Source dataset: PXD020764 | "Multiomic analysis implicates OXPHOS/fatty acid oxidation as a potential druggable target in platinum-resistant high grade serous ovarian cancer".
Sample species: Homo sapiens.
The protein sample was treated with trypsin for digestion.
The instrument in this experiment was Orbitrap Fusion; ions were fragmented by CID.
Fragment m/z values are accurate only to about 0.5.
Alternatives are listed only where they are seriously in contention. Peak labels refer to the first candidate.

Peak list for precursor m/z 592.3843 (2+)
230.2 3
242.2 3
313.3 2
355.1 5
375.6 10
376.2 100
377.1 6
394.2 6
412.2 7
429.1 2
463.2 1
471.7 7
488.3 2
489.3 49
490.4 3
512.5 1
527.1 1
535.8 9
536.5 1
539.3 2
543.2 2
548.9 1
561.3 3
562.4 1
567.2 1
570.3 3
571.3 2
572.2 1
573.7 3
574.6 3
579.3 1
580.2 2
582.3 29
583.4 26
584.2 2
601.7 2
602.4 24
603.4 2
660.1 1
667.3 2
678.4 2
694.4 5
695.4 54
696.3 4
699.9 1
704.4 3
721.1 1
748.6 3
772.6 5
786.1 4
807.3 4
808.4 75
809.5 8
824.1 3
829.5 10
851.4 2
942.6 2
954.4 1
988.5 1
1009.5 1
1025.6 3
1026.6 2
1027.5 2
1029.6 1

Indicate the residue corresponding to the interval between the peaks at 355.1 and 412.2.
The difference is 57.1, which corresponds to glycine (G), residue mass 57.0.

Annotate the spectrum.
376.2,y1
489.3,y2
602.4,y3
772.6,y4
829.5,y5
535.8,y7++
242.2,b2
355.1,b3
412.2,b4
582.3,b5
695.4,b6
808.4,b7
394.2,b4-H2O
667.3,a6
377.1,y1 isotope
490.4,y2 isotope
603.4,y3 isotope
696.3,b6 isotope
809.5,b7 isotope

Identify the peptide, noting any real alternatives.
- (+42.01)-AQLGK(+42.01)LLK(+229.16) (almost certain, 99%)

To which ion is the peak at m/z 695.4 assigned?
m/z 695.4 is assigned as b6, that is, the first 6 residues (AQLGKL), charge 1+.

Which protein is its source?
NEDD8-activating enzyme E1 regulatory subunit (NAE1, Q13564), residues 2 to 9.

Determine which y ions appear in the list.
y1, y2, y3, y4, y5 and y7.